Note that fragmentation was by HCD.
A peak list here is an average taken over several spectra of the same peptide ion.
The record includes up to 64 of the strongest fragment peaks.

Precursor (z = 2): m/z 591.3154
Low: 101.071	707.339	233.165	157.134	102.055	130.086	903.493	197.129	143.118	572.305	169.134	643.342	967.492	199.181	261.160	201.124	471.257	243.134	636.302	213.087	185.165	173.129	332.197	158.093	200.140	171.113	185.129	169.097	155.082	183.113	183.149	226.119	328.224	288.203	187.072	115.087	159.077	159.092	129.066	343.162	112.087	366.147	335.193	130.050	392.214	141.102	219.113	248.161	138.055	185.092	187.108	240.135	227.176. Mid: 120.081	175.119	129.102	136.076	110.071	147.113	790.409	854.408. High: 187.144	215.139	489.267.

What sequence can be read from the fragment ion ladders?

Neutral precursor mass: 1180.616 Da, from m/z 591.3154 at charge 2+.

The y-ion series, read from the C-terminus, with a start of 19.018 (water plus a proton):
y1 147.113: +128.095 = K
y2 248.161: +101.048 = T
y3 335.193: +87.032 = S
y4 392.214: +57.021 = G
y5 489.267: +97.053 = P
y6 636.302: +147.035 = M(+15.99)
y7 707.339: +71.037 = A
y8 854.408: +147.069 = F
y9 967.492: +113.084 = L/I
Gap between the last y ion and the whole peptide (MH+): 214.13 = a gap (could be L/I + T, in either order)

With a proton (1.007) as the starting point, the b ladder from the N-terminus reads:
b2 215.139: +214.132 = a gap (could be L/I + T, in either order)
b3 328.224: +113.085 = L/I

Together the steps give [214.132]LFAM(+15.99)PGSTK, with each open stretch written as its mass. L = Leu or Ile.

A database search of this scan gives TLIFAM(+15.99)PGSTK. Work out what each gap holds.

214.132: TL, 214.132 by calculation
Calculated mass 1180.616 Da; observed 1180.616 Da.

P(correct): 0.99
Peak identities: imm. F (120.08) | y1-H2O (129.10) | y1-NH3 (130.09) | y1 (147.11) | int PG (155.08) | a2 (187.14) | b2-H2O (197.13) | int LI-CO (199.18) | b2 (215.14) | int FA (219.11) | int LI (227.18) | int IF-CO (233.17) | y2 (248.16) | int IF (261.16) | b3 (328.22) | int IFA (332.20) | y3 (335.19) | int PGST (343.16) | int FAM(+15.99) (366.15) | y4 (392.21) | y5-H2O (471.26) | y5 (489.27) | y6-CH4SO (572.31) | y6 (636.30) | y7-CH4SO (643.34) | y7 (707.34) | y8-CH4SO (790.41) | y8 (854.41) | y9-CH4SO (903.49) | y9 (967.49)